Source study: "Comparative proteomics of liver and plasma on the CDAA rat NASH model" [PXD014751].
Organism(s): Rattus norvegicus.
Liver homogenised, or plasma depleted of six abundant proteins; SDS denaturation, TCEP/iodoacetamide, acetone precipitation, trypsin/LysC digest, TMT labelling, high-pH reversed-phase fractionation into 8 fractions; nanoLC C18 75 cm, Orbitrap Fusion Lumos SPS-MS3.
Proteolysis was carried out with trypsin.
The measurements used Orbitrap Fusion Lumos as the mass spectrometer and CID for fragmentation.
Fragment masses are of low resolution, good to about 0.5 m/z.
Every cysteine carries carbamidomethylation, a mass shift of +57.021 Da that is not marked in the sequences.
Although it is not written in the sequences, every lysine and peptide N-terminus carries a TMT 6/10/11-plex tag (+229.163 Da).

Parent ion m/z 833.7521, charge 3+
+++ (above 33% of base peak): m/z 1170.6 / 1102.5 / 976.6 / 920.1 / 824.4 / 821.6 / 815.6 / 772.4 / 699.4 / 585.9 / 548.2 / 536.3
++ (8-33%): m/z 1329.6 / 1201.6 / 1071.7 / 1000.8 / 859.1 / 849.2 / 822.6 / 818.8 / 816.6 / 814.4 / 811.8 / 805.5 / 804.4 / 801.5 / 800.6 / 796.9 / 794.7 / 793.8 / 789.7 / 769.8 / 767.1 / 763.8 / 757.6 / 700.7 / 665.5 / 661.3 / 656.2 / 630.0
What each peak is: 548.2 y4, 585.9 b10++, 661.3 y5, 665.5 y10++, 699.4 b12++, 772.4 b6, 824.4 y6, 920.1 b15++, 976.6 b16++, 1071.7 b9, 1102.5 y8, 1170.6 b10, 1201.6 y9, 1329.6 y10
Peptide call: SAALAELDAVQVDYYLDEER
Estimated confidence: 90%
Modifications: only the fixed ones | Theoretical neutral mass: 2498.2380 Da | Source protein: Alanine aminotransferase 1 (Gpt, P25409) | Protein positions: 193-212 | Order not shown by the fragments: S1-E6, L7-A9, D13-Y14, D17-R20